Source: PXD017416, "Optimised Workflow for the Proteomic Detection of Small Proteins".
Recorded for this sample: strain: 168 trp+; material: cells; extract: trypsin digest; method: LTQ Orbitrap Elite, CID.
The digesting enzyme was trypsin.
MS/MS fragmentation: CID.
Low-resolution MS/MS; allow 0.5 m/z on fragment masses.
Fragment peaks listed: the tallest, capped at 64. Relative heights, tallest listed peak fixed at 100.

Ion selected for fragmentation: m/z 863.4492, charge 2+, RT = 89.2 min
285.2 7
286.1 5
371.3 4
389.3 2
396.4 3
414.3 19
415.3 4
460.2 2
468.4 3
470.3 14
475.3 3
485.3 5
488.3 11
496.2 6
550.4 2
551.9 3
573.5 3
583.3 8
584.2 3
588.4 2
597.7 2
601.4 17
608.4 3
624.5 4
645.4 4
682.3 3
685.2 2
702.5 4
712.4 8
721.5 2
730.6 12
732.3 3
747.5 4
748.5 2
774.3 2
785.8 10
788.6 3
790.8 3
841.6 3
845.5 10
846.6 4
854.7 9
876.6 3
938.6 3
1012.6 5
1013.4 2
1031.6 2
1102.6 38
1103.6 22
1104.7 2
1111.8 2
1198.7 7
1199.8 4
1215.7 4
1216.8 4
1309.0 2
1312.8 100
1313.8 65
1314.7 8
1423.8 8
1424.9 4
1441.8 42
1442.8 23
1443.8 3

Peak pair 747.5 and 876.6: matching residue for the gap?
Peak-to-peak difference 129.1; matches glutamate (E), residue mass 129.0.

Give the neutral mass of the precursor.
1724.884 Da, calculated as (m/z − 1.00728) × 2.

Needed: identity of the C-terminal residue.
Arginine (R)

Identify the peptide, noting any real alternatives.
[+57.0215]-VKEPLPEEYVYFR
Conf.: 85%
Other possibilities: none of these [15%]

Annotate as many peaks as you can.
285.2 [b2]; 396.4 [b3-18]; 414.3 [b3]; 415.3 [b3 13C]; 468.4 [y3-17]; 485.3 [y3]; 551.9 [y8^2+]; 608.4 [y9^2+]; 624.5 [b5]; 721.5 [b6]; 730.6 [y5-17]; 747.5 [y5]; 748.5 [y5 13C]; 785.8 [y12^2+]; 854.7 [parent-18^2+]; 876.6 [y6]; 1102.6 [y8]; 1103.6 [y8 13C]; 1198.7 [y9-17]; 1199.8 [y9-17 13C]; 1215.7 [y9]; 1312.8 [y10]; 1313.8 [y10 13C]; 1423.8 [y11-18]; 1441.8 [y11]; 1442.8 [y11 13C]